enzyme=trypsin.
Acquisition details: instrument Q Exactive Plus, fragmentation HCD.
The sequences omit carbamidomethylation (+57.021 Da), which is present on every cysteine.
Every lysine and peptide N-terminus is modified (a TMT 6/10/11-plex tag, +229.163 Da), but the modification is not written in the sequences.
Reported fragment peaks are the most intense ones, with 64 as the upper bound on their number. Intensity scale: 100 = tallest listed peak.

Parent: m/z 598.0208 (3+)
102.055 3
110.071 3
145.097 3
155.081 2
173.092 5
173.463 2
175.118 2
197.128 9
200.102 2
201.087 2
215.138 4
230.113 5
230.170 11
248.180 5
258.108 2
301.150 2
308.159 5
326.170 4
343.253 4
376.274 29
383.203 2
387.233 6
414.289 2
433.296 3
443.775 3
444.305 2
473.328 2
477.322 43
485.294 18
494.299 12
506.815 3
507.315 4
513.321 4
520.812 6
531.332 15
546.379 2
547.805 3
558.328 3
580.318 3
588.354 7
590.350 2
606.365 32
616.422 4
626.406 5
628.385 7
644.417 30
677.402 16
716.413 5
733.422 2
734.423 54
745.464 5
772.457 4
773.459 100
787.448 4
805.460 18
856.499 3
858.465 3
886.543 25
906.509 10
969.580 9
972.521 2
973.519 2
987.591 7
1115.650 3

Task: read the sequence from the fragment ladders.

Given a precursor m/z of 598.0208 and a charge of 3+, the neutral mass equals 1791.041 Da.

y fragments, read from the C-terminus, starting with one water and one proton (19.018):
y1 376.274: +357.256 = K(+229.16)
y2 477.322: +101.048 = T
y3 606.365: +129.043 = E
y4 677.402: +71.037 = A
y5 734.423: +57.021 = G
y6 805.460: +71.037 = A
y7 906.509: +101.049 = T
Difference between MH+ and the last y ion: 885.54 = an unassigned stretch

The b ions, taken from the N-terminus, build up from a proton (1.007):
b1 343.253: +342.246 = L/I with the terminal +229.16
b2 444.305: +101.052 = T
b3 531.332: +87.027 = S
b4 644.417: +113.085 = L/I
b5 773.459: +129.042 = E
b6 886.543: +113.084 = L/I
b7 987.591: +101.048 = T
b? 1115.650: +128.059 = a gap consistent with Q, or A + G

This spectrum was matched to ITSIEITAGAETK, which has a computed mass of 1791.040 Da. Caveat: nothing in these steps tells L from I.

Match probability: 99%
Peak assignments: y1 at 376.274, y2 at 477.322, y3 at 606.365, y4 at 677.402, y5 at 734.423, y6 at 805.460, y7 at 906.509, b1 at 343.253, b2 at 444.305, b3 at 531.332, b4 at 644.417, b5 at 773.459, b6 at 886.543, b7 at 987.591, b9 at 1115.650, y3-18 at 588.354, y5-18 at 716.413, y6-18 at 787.448, b3-18 at 513.321, b4-18 at 626.406, b7-18 at 969.580, a4 at 616.422, a5 at 745.464, internal TA-28 at 145.097, internal TA-18 at 155.081, internal TA at 173.092, internal IT-18 at 197.128, internal AGA at 200.102, internal AE at 201.087, internal IT at 215.138, internal TAG at 230.113, internal GAE at 258.108, internal TAGA at 301.150, imm(E) at 102.055, tag ion at 230.170